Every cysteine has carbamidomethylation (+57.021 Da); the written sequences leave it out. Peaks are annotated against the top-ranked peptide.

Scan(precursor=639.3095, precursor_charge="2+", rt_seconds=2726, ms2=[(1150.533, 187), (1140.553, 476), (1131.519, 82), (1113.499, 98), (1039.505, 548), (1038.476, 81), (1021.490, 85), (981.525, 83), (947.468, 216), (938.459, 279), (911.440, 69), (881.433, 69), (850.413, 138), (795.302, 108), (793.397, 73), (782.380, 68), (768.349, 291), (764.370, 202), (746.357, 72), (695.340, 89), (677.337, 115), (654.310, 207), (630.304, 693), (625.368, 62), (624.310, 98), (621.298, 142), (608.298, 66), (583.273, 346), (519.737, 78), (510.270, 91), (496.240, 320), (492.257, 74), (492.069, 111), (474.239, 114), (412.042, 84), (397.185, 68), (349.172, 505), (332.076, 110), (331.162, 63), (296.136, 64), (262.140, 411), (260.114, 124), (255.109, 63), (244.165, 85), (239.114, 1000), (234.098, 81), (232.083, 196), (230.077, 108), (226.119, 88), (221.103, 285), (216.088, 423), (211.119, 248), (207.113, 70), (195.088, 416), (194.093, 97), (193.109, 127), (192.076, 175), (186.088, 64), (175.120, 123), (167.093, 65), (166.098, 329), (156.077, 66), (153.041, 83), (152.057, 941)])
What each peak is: 262.14 -> y2; 349.17 -> y3; 496.24 -> y4; 583.27 -> y5; 654.31 -> y6; 768.35 -> y7; 881.43 -> y8; 938.46 -> y9; 1039.51 -> y10; 1140.55 -> y11; 239.11 -> b2; 397.19 -> b4; 510.27 -> b5; 624.31 -> b6; 695.34 -> b7; 782.38 -> b8; 331.16 -> y3-H2O; 1021.49 -> y10-H2O; 221.10 -> b2-H2O; 492.26 -> b5-H2O; 677.34 -> b7-H2O; 764.37 -> b8-H2O; 911.44 -> b9-H2O; 1113.50 -> b11-H2O; 211.12 -> a2; 630.30 -> prec-H2O++; 186.09 -> int. NA
Best hit: HTTGINASFSDK [secure]
Modified residues: none
Molecular formula: C54H84N16O20
Mass error: -0.3 ppm
Backbone bonds with an ion: 10 of 11
Protein's organism: Ruegeria pomeroyi
Neutral mass: 1276.604 Da

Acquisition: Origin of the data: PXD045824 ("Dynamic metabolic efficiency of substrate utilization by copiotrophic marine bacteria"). Species listed for the study: Alteromonas macleodii and Ruegeria pomeroyi DSS-3. Sample conditions: strain: DSS-3; material: cells; medium: glucose + acetate. Protease: trypsin. MS instrument: Orbitrap Fusion.